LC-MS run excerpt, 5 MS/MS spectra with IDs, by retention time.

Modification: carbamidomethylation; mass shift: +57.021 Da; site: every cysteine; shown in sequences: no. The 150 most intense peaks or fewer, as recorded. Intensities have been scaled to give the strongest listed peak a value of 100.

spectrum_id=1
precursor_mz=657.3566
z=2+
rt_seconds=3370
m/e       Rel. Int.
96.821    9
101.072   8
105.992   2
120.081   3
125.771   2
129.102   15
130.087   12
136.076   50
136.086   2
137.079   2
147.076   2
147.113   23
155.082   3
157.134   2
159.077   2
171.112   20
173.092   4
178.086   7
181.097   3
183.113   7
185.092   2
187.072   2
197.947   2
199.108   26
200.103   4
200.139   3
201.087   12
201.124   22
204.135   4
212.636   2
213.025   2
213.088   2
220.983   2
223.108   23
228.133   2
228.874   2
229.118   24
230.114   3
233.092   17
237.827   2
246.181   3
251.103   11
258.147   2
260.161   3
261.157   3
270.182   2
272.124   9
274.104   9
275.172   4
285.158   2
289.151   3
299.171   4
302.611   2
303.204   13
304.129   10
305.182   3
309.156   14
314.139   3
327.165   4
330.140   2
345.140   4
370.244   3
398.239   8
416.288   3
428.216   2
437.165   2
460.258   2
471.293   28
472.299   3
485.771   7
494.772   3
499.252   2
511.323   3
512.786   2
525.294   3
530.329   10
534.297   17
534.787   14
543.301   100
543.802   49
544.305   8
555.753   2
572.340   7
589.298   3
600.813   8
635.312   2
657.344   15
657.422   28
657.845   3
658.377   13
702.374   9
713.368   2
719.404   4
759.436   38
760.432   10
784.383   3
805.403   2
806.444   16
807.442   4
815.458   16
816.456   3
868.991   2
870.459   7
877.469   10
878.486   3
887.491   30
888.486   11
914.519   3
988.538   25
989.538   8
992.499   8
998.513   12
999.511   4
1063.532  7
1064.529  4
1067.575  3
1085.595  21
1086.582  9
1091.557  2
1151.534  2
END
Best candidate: IDPTQTQNLGVK - 0.99
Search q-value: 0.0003
Peaks accounted for:
* 543.301 = y10^2+
* 543.802 = y10^2+ isotope
* 759.436 = y7
* 887.491 = y8
* 199.108 = int. PT
* 988.538 = y9
* 229.118 = b2
* 147.113 = y1
* 201.124 = a2
* 1085.595 = y10
* 171.112 = int. LG
* 534.297 = y10-H2O^2+
* 129.102 = y1-H2O
* 534.787 = y10-NH3^2+
* 309.156 = int. PTQ-H2O
* 303.204 = y3
* 130.087 = y1-NH3
* 760.432 = y7 isotope
* 530.329 = y5
* 101.072 = imm. Q
* 989.538 = y9 isotope
* 544.305 = y10^2+ 2nd isotope
* 600.813 = y11^2+
* 870.459 = y8-NH3
* 485.771 = y9-H2O^2+
* 327.165 = int. PTQ
* 181.097 = int. PT-H2O
* 246.181 = y2
* 230.114 = int. TQ
* 494.772 = y9^2+
* 1067.575 = y10-H2O
* 416.288 = y4
* 200.139 = int. NL-CO
* 784.383 = b7
* 213.088 = int. DP
* 285.158 = int. NLG
* 428.216 = int. PTQT
* 228.133 = int. NL
* 270.182 = int. LGV
* 185.092 = int. DP-CO

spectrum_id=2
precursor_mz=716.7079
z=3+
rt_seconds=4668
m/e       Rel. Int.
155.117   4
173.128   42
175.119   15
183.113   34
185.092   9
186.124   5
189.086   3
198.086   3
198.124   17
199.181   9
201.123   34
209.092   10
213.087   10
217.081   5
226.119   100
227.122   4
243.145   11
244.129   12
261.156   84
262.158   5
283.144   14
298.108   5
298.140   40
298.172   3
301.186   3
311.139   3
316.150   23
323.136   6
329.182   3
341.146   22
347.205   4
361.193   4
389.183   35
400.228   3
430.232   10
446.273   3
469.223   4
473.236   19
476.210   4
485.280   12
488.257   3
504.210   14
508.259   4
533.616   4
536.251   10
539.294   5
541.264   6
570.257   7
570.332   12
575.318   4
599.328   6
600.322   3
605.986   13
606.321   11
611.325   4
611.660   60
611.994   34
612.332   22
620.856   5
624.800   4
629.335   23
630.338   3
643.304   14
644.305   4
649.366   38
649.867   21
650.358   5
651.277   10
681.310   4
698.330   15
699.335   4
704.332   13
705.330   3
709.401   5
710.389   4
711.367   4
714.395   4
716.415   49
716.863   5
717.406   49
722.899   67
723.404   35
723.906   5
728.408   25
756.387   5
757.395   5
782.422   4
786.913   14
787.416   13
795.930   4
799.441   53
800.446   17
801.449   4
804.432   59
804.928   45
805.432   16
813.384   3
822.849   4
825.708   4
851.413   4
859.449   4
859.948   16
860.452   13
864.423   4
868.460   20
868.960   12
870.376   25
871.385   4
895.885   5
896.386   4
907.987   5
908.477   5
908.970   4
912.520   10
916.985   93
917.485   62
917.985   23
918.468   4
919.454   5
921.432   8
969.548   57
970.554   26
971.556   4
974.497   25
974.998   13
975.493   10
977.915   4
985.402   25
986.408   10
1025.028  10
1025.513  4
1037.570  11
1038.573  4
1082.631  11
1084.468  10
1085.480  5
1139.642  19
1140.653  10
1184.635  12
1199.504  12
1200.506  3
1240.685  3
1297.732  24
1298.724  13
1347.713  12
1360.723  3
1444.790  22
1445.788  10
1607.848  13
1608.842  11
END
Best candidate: VTDPQYFGTGLGIAVRPDNK - 0.99
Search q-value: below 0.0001
Peaks accounted for:
* 226.119 = int. PQ
* 916.985 = y17^2+
* 261.156 = y2
* 722.899 = y14^2+
* 917.485 = y17^2+ isotope
* 611.660 = y17^3+
* 804.432 = y15^2+
* 969.548 = y9
* 799.441 = y7
* 804.928 = y15^2+ isotope
* 173.128 = a2
* 298.140 = b3-H2O
* 649.366 = y13^2+
* 723.404 = y14^2+ isotope
* 389.183 = int. PQY
* 611.994 = y17^3+ isotope
* 201.123 = b2
* 183.113 = b2-H2O
* 970.554 = y9 isotope
* 728.408 = y6
* 974.497 = y18^2+
* 1297.732 = y13
* 629.335 = y5
* 316.150 = b3
* 917.985 = y17^2+ 2nd isotope
* 341.146 = int. DPQ
* 612.332 = y17^3+ 2nd isotope
* 1444.790 = y14
* 649.867 = y13^2+ isotope
* 868.460 = y16^2+
* 1139.642 = y11
* 473.236 = y4
* 198.124 = int. PQ-CO
* 800.446 = y7 isotope
* 859.948 = y16-NH3^2+
* 805.432 = y15^2+ 2nd isotope
* 283.144 = int. YF-CO
* 504.210 = int. DPQY
* 860.452 = y16-NH3^2+ isotope
* 1607.848 = y15
* 704.332 = b6
* 974.998 = y18^2+ isotope
* 1298.724 = y13 isotope
* 570.332 = y11^2+
* 244.129 = y2-NH3
* 868.960 = y16^2+ isotope
* 485.280 = y9^2+
* 1082.631 = y10
* 1608.842 = y15 isotope
* 243.145 = y2-H2O
* 213.087 = int. DP
* 975.493 = y18^2+ 2nd isotope
* 912.520 = y8
* 536.251 = int. PQYF
* 1445.788 = y14 isotope
* 1025.028 = y19^2+
* 1140.653 = y11 isotope
* 185.092 = int. DP-CO
* 541.264 = b5
* 908.477 = y17-NH3^2+
* 723.906 = y14^2+ 2nd isotope
* 217.081 = int. TD
* 620.856 = y12^2+
* 262.158 = y2 isotope
* 907.987 = y17-H2O^2+
* 971.556 = y9 2nd isotope
* 801.449 = y7 2nd isotope
* 227.122 = int. PQ isotope
* 710.389 = y6-H2O
* 611.325 = y5-H2O
* 859.449 = y16-H2O^2+
* 782.422 = y7-NH3
* 714.395 = y14-NH3^2+
* 908.970 = y17-NH3^2+ isotope
* 630.338 = y5 isotope
* 1240.685 = y12
* 189.086 = int. TD-CO
* 705.330 = b6 isotope
* 311.139 = int. YF
* 329.182 = int. GTGL
* 400.228 = y7^2+

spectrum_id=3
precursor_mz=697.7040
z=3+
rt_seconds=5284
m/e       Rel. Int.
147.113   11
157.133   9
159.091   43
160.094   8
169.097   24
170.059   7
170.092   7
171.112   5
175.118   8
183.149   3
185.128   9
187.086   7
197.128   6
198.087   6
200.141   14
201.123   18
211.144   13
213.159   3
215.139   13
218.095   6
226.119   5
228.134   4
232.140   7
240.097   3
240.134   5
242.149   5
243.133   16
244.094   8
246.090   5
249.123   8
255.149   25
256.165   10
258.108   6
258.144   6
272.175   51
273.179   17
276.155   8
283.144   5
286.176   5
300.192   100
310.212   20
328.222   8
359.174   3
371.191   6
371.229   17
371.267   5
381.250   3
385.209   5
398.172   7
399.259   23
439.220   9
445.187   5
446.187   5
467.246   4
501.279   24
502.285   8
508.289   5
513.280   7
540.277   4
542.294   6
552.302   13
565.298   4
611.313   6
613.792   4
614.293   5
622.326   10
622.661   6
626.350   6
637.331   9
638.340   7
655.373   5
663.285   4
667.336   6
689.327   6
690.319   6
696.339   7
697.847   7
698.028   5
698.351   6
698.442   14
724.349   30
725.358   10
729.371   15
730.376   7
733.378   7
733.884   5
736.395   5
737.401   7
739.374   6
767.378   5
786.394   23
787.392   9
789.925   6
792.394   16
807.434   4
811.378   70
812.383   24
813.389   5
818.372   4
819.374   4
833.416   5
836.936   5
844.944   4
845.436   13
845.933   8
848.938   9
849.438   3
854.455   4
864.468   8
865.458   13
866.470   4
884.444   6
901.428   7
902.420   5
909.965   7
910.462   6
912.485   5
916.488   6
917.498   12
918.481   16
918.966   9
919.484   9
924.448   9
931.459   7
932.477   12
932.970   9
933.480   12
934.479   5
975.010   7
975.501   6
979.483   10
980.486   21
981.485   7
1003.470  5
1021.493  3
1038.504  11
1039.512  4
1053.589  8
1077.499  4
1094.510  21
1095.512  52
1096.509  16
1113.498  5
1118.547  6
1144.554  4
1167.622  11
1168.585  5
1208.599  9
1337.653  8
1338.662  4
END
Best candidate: AALEQLKGLENLSGDLYEK - 0.99
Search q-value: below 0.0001
Peaks accounted for:
* 811.378 = y7
* 724.349 = y6
* 812.383 = y7 isotope
* 918.481 = y16^2+
* 552.302 = y4
* 845.436 = y15-NH3^2+
* 1038.504 = y9
* 1167.622 = b11
* 147.113 = y1
* 256.165 = b3
* 725.358 = y6 isotope
* 439.220 = y3
* 276.155 = y2
* 1053.589 = b10
* 845.933 = y15-NH3^2+ isotope
* 1337.653 = y12
* 909.965 = y16-NH3^2+
* 975.010 = y17^2+
* 733.378 = y13^2+
* 626.350 = b6
* 371.191 = int. LEQ
* 789.925 = y14^2+
* 910.462 = y16-NH3^2+ isotope
* 258.144 = y2-H2O
* 667.336 = y5
* 385.209 = b4
* 813.389 = y7 2nd isotope
* 733.884 = y13^2+ isotope
* 1338.662 = y12 isotope
* 844.944 = y15-H2O^2+
* 1039.512 = y9 isotope
* 1021.493 = y9-NH3

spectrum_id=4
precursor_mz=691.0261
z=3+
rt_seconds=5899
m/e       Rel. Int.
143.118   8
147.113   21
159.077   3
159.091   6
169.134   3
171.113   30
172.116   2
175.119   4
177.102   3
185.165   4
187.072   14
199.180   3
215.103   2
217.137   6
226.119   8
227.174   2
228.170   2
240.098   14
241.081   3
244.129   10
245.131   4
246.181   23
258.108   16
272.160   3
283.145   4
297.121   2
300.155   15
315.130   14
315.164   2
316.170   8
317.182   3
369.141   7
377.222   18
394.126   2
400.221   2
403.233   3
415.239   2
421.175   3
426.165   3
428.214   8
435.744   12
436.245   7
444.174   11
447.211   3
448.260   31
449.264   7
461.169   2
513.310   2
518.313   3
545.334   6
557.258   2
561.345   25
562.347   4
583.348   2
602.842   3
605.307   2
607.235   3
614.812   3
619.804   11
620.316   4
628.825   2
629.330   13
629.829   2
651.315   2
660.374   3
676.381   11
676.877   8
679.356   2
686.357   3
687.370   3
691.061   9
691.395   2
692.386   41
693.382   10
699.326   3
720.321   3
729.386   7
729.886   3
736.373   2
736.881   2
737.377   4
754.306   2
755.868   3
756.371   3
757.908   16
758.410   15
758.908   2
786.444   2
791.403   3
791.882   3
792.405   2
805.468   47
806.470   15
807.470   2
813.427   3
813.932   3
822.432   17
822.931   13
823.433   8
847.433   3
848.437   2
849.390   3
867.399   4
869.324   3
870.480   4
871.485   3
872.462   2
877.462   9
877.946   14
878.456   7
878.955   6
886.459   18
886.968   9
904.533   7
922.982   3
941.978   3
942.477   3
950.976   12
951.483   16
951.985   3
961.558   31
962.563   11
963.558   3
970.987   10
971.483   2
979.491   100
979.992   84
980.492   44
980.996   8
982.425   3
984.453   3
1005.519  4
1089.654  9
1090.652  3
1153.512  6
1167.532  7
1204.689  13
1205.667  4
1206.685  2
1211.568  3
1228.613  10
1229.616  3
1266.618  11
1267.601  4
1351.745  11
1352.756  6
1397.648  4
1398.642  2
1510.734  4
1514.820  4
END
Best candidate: IGEQEYFDKGVLMIAMVK - 0.99
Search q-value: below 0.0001
Peaks accounted for:
* 979.491 = y17^2+
* 979.992 = y17^2+ isotope
* 805.468 = y7
* 980.492 = y17^2+ 2nd isotope
* 448.260 = y4
* 961.558 = y9
* 171.113 = b2
* 561.345 = y5
* 246.181 = y2
* 147.113 = y1
* 377.222 = y3
* 886.459 = y15^2+
* 822.432 = y14^2+
* 951.483 = y16^2+ isotope
* 258.108 = int. EQ
* 757.908 = y13^2+
* 806.470 = y7 isotope
* 300.155 = b3
* 758.410 = y13^2+ isotope
* 877.946 = y15-NH3^2+
* 240.098 = int. EQ-H2O
* 315.130 = int. GEQ
* 187.072 = int. GE
* 1204.689 = y11
* 822.931 = y14^2+ isotope
* 950.976 = y16^2+
* 676.381 = y12^2+
* 1266.618 = b11
* 444.174 = int. GEQE
* 962.563 = y9 isotope
* 1351.745 = y12
* 244.129 = int. DK
* 970.987 = y17-NH3^2+
* 886.968 = y15^2+ isotope
* 1089.654 = y10
* 877.462 = y15-H2O^2+
* 143.118 = a2
* 676.877 = y12^2+ isotope
* 823.433 = y14^2+ 2nd isotope
* 316.170 = int. MIA
* 428.214 = b4
* 980.996 = y17^2+ 3rd isotope
* 904.533 = y8
* 449.264 = y4 isotope
* 1167.532 = b10
* 217.137 = int. LM-CO
* 545.334 = y10^2+
* 1352.756 = y12 isotope
* 245.131 = int. LM
* 1514.820 = y13
* 562.347 = y5 isotope
* 1510.734 = b13
* 867.399 = b7
* 426.165 = int. YFD
* 951.985 = y16^2+ 2nd isotope
* 720.321 = b6
* 602.842 = y11^2+
* 941.978 = y16-H2O^2+
* 982.425 = b8
* 813.932 = y14-H2O^2+ isotope
* 963.558 = y9 2nd isotope
* 421.175 = int. QEY
* 756.371 = b13^2+ isotope
* 755.868 = b13^2+
* 1090.652 = y10 isotope
* 403.233 = y7^2+
* 942.477 = y16-H2O^2+ isotope
* 159.077 = int. GE-CO
* 272.160 = a3
* 849.390 = b7-H2O
* 447.211 = int. MIAM
* 813.427 = y14-H2O^2+
* 228.170 = y2-H2O
* 807.470 = y7 2nd isotope
* 415.239 = int. IAMV
* 758.908 = y13^2+ 2nd isotope
* 971.483 = y17-NH3^2+ isotope
* 297.121 = int. GEQ-H2O
* 172.116 = b2 isotope
* 400.221 = a4
* 557.258 = b5

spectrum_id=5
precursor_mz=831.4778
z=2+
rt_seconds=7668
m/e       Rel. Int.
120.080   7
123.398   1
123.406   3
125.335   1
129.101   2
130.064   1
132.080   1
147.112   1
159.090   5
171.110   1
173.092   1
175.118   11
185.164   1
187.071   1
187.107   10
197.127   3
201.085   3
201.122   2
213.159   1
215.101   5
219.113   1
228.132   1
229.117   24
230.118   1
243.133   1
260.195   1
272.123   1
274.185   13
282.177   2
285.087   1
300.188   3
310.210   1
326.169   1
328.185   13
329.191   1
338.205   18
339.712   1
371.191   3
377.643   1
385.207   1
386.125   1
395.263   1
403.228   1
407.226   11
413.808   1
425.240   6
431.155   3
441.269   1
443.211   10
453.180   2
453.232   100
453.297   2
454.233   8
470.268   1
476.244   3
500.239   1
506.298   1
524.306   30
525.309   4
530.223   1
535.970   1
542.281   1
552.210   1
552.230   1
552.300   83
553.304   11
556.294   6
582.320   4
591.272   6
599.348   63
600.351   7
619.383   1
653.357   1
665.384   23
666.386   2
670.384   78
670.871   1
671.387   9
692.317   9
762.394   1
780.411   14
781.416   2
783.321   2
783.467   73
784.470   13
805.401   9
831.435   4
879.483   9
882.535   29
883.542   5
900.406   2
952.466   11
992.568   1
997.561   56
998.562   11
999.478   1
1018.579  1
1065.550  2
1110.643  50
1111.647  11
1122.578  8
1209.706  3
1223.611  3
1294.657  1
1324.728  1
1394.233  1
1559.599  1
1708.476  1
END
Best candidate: [Gln->pyro-Glu]-QILDVLDVIAPVEVR - 0.99
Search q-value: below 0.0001
Peaks accounted for:
* 453.232 = b4
* 552.300 = b5
* 670.384 = y6
* 783.467 = y7
* 599.348 = y5
* 997.561 = y9
* 1110.643 = y10
* 524.306 = a5
* 882.535 = y8
* 229.117 = int. LD
* 665.384 = b6
* 338.205 = b3
* 780.411 = b7
* 274.185 = y2
* 328.185 = int. LDV
* 784.470 = y7 isotope
* 175.118 = y1
* 553.304 = b5 isotope
* 998.562 = y9 isotope
* 1111.647 = y10 isotope
* 187.107 = int. DV-CO
* 443.211 = int. DVLD
* 879.483 = b8
* 671.387 = y6 isotope
* 454.233 = b4 isotope
* 600.351 = y5 isotope
* 425.240 = a4
* 215.101 = int. DV
* 883.542 = y8 isotope
* 525.309 = a5 isotope
* 582.320 = y5-NH3
* 197.127 = a2
* 1209.706 = y11
* 201.122 = int. LD-CO
* 781.416 = b7 isotope
* 666.386 = b6 isotope
* 653.357 = y6-NH3
* 441.269 = int. ILDV
* 185.164 = int. VL-CO
* 326.169 = int. PVE
* 992.568 = b9
* 403.228 = y3
* 213.159 = int. VL
* 1324.728 = y12
* 762.394 = b7-H2O
* 310.210 = a3
* 230.118 = int. LD isotope
* 329.191 = int. LDV isotope
Looks chimeric with: WDEVGVDVVAEATGLFLTDETAR, charge 3, m/z 831.74; its peaks: b3 431.155, y4 476.244, b4 530.223, y5 591.272, y6 692.317, y7 805.401, b8 900.406, y8 952.466, b9 999.478, y9 1065.550, y10 1122.578, y11 1223.611, y12 1294.657

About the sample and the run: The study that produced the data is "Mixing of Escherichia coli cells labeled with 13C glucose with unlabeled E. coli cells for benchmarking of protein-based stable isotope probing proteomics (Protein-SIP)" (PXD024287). The sample analysed here came from Escherichia coli. Benchmark for protein-based stable isotope probing (Protein-SIP) algorithms. Escherichia coli was grown to near-complete labeling on M9 glucose in which 1% or 10% of the glucose was single-carbon (13C2) or fully labeled (13C1-6) 13C glucose, in triplicate cultures. Labeled cells were then mixed with unlabeled cells at fixed ratios (50% to 99% unlabeled) to test quantification of partial labeling. Experimental condition: strain: K-12; material: cell pellet; medium: M9 minimal medium with glucose. The peptides result from digestion with trypsin. The fragmentation method was HCD, and the measurements were made on Q Exactive Plus.